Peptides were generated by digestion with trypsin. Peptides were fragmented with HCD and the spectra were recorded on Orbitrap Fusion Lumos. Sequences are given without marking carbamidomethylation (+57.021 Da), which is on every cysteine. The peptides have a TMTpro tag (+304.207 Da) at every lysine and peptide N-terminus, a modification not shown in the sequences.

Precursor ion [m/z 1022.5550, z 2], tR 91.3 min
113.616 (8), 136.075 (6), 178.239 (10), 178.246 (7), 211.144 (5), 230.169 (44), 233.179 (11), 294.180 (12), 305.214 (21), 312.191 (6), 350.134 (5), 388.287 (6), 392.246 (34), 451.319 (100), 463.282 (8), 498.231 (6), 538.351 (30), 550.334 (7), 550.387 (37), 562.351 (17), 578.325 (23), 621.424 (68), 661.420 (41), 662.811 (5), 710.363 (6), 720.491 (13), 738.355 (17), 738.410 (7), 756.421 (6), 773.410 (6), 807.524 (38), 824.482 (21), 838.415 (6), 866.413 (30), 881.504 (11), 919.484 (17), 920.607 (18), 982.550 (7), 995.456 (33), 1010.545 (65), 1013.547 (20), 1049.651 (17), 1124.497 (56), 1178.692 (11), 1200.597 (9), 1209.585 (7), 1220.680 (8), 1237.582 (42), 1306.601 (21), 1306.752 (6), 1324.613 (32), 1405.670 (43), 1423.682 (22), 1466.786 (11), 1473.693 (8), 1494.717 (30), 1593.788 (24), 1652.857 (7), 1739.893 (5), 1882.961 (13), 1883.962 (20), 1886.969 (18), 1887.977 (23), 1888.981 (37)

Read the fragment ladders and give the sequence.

A neutral mass of 2043.095 Da follows from the precursor at m/z 1022.5550 with charge 2+.

y ladder as read from the C-terminus, with water plus a proton (19.018) as the base:
y1 451.319: +432.301 = K(+304.21)
y2 550.387: +99.068 = V
y3 621.424: +71.037 = A
y4 720.491: +99.067 = V
y5 807.524: +87.033 = S
y6 920.607: +113.083 = L/I
y7 1049.651: +129.044 = E
y8 1178.692: +129.041 = E
y9 1306.752: +128.060 = Q
y10 1466.786: +160.034 = C(+57.02)
y11 1652.857: +186.071 = W
From the last y ion up to MH+: 391.25 = S with the terminal +304.21

b ions: N-terminus first, starting mass one proton (1.007):
b1 392.246: +391.239 = S with the terminal +304.21
b2 578.325: +186.079 = W
b3 738.355: +160.030 = C(+57.02)
b4 866.413: +128.058 = Q
b5 995.456: +129.043 = E
b6 1124.497: +129.041 = E
b7 1237.582: +113.085 = L/I
b8 1324.613: +87.031 = S
b9 1423.682: +99.069 = V
b10 1494.717: +71.035 = A
b11 1593.788: +99.071 = V
The gap from the last b ion to the whole peptide (MH+, less water) is 432.30, which corresponds to K(+304.21)

Matched peptide: SWCQEELSVAVK. Calculated mass: 2043.096 Da. Note that the steps do not separate L from I.

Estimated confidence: confident
Assignments:
- 305.214: cleaved tag
- 392.246: b1
- 451.319: y1
- 550.334: a2
- 550.387: y2
- 578.325: b2
- 621.424: y3
- 710.363: a3
- 720.491: y4
- 738.355: b3
- 807.524: y5
- 838.415: a4
- 866.413: b4
- 920.607: y6
- 995.456: b5
- 1013.547: precursor-H2O²⁺
- 1049.651: y7
- 1124.497: b6
- 1178.692: y8
- 1209.585: a7
- 1237.582: b7
- 1306.601: b8-H2O
- 1306.752: y9
- 1324.613: b8
- 1405.670: b9-H2O
- 1423.682: b9
- 1466.786: y10
- 1494.717: b10
- 1593.788: b11
- 1652.857: y11